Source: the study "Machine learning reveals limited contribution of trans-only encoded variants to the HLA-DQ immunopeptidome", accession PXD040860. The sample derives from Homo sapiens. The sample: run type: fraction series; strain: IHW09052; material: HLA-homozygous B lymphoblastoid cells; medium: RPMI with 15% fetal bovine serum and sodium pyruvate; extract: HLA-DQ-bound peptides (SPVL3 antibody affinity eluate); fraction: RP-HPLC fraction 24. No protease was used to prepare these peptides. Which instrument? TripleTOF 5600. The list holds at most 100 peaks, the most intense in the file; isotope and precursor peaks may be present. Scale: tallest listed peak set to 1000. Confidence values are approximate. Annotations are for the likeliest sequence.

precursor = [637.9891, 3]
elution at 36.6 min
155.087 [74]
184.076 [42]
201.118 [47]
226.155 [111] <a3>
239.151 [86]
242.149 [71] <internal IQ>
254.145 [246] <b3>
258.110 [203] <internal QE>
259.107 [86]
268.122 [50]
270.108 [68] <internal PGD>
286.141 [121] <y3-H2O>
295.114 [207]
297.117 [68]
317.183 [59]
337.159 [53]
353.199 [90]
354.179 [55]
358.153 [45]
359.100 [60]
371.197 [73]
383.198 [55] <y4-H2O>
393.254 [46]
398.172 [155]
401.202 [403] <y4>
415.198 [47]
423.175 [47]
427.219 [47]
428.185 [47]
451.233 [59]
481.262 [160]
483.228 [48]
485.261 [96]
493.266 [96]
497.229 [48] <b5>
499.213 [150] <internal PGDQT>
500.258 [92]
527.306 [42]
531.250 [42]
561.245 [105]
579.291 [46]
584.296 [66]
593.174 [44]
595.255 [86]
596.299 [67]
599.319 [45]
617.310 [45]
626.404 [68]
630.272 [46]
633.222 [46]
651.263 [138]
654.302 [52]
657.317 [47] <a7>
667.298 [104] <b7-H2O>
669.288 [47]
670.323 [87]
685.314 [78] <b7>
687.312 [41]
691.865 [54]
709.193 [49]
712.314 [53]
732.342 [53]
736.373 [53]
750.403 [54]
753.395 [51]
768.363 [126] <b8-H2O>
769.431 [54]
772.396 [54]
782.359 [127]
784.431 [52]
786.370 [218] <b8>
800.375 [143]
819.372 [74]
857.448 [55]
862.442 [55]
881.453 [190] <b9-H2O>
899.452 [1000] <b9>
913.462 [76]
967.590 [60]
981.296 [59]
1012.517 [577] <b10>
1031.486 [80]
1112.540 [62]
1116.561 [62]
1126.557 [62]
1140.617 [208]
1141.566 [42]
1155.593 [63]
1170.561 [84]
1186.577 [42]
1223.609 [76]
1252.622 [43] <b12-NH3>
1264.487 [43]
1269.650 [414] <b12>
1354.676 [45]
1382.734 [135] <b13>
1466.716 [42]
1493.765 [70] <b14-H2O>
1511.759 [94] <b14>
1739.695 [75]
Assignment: VPGDQTSTIIQELEPGVE
Estimated confidence: 0.99
Mods: none | Elemental formula: C82H134N20O32 | Monoisotopic mass: 1910.9473 Da | Mass error: -1.0 ppm | Explained intensity: 46% | Cleavages seen: 9 of 17 | Organism: Homo sapiens | Precursor neutral mass: 1910.945 Da